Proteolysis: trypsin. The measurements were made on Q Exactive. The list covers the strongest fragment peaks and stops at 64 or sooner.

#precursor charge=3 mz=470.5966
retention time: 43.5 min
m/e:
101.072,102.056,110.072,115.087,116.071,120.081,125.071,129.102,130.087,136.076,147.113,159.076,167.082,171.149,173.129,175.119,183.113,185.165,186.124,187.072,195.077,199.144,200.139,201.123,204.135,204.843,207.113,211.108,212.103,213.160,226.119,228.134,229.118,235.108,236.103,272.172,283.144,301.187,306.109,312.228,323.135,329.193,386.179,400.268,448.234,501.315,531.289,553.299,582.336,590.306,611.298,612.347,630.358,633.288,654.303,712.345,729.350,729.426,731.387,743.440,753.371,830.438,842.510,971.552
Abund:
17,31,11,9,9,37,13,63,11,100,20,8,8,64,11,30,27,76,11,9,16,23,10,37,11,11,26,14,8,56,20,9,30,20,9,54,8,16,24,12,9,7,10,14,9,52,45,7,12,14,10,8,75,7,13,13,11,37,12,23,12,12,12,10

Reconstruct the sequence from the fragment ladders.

The neutral mass of the precursor (m/z 470.5966, 3+) is 1408.768 Da.

y series, read from the C-terminus, beginning at water plus a proton (19.018):
y1 175.119: +156.101 = R
y2 272.172: +97.053 = P
y3 400.268: +128.096 = K
y4 501.315: +101.047 = T
y5 630.358: +129.043 = E
y6 743.440: +113.082 = L/I
y7 842.510: +99.070 = V
y8 971.552: +129.042 = E
From the final y ion to the full peptide (MH+): 438.22 = a gap (residues unknown)

Together the steps give <438.22>EVLETKPR, with each open stretch written as its mass. Leu and Ile weigh the same, so both are written L.

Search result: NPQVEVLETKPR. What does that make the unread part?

NPQV accounts for the 438.22 gap (calc. 438.223).
The whole peptide comes to 1408.767 Da, against 1408.768 measured.

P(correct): 99%
Peak labels: 175.119 is y1, 272.172 is y2, 400.268 is y3, 501.315 is y4, 630.358 is y5, 743.440 is y6, 842.510 is y7, 971.552 is y8, 212.103 is b2, 612.347 is y5-H2O, 195.077 is b2-NH3, 323.135 is b3-NH3, 553.299 is internal-PQVEV, 101.072 is immonium Q, 102.056 is immonium E